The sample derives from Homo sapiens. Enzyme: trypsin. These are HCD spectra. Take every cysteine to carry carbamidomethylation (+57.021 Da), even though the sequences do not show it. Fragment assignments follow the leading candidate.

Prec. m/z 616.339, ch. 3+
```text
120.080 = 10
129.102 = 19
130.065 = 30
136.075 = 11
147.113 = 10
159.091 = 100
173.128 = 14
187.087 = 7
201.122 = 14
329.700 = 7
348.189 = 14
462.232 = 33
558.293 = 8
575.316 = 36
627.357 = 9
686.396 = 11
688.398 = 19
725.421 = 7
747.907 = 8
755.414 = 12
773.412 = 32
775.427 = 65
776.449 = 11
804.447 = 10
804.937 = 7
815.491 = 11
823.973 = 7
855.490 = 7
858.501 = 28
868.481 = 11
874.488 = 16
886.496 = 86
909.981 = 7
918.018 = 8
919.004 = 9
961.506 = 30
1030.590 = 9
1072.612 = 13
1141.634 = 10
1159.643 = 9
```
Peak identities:
  159.091 Imm-W
  886.496 b8+
  775.427 y7+
  575.316 y5+
  462.232 y4+
  773.412 b7+
  961.506 y8+
  858.501 a8+
  129.102 y1-H2O+
  688.398 y6+
  348.189 y3+
  201.122 b2+
  173.128 a2+
  755.414 b7-H2O+
  868.481 b8-H2O+
  147.113 y1+
  558.293 y5-NH3+
Putative IDs:
1. VTERTVSLWSLINSNK (confident, 99%)
Mods: none
Explained intensity: 69%
Bonds covered: 9 of 15
Taxon: Homo sapiens
Observed mass: 1845.995 Da